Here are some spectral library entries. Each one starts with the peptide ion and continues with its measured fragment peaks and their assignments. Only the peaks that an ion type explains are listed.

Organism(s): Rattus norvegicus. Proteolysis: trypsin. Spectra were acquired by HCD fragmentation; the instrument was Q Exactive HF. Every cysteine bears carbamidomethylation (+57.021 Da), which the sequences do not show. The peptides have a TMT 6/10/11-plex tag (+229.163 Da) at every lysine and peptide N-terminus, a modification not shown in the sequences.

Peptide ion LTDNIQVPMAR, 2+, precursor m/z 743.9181
```text
101.072[215] imm(Q)
175.119[421] y1
230.171[999] cleaved tag
315.261[160] a1
343.255[325] b1
457.224[248] y4-NH3
474.249[249] y4
559.328[525] b3
673.374[125] b4
734.897[248] parent-H2O++
735.403[256] parent-NH3++
786.452[117] b5
914.518[282] b6
928.500[413] y8
1013.576[309] b7
1043.525[108] y9
1144.591[258] y10
```
Confidence in the match: 0.99